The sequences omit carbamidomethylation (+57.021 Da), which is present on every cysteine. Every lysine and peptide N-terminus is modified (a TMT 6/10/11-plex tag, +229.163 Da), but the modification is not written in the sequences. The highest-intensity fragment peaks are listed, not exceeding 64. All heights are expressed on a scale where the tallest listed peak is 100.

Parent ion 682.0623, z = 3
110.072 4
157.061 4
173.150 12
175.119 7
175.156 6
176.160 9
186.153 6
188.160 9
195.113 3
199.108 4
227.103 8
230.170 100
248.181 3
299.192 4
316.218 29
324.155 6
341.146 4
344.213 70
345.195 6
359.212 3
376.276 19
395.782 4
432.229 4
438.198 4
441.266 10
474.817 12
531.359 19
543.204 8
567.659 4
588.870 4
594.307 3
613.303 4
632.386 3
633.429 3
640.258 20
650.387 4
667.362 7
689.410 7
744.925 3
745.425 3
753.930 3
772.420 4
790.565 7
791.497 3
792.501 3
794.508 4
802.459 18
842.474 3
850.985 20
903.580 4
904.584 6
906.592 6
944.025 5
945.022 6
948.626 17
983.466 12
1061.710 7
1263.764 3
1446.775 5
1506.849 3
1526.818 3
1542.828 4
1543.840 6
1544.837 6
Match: NPPENSDIGTGKK
ID confidence: very high
PTMs: only the fixed ones
Molecular formula: C80[13C]12H153N20[15N]3O28
Precursor error: +4.0 ppm
Bond coverage: 10 of 12
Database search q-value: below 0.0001
From protein: Eukaryotic translation initiation factor 5 (Eif5, P59325)
Organism: Mus musculus
Precursor neutral mass: 2043.165 Da
Order not shown by the fragments: G9-T10, G11-K12
Identified fragments:
195.113: internal PP
199.108: internal PE-CO
227.103: internal PE
230.170: whole tag
316.218: a1
324.155: internal PPE
341.146: internal PEN
344.213: b1
376.276: y1
395.782: y3^2
438.198: internal PPEN
441.266: b2
474.817: y5^2
531.359: y6^2
543.204: internal PENSD
567.659: y12^3
588.870: y7^2
632.386: y8^2
640.258: internal PPENSD
667.362: b4
689.410: y9^2
744.925: y10-H2O^2
745.425: y10-NH3^2
753.930: y10^2
802.459: y11^2
842.474: y12-NH3^2
850.985: y12^2
948.626: y5
983.466: b7
1061.710: y6
1263.764: y8
1506.849: y10

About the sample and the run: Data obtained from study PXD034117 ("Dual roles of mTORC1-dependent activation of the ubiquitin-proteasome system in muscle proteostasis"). The sample originates from Mus musculus. Sample details: material: skeletal muscle. The protease used was trypsin. Instrument | Q Exactive HF.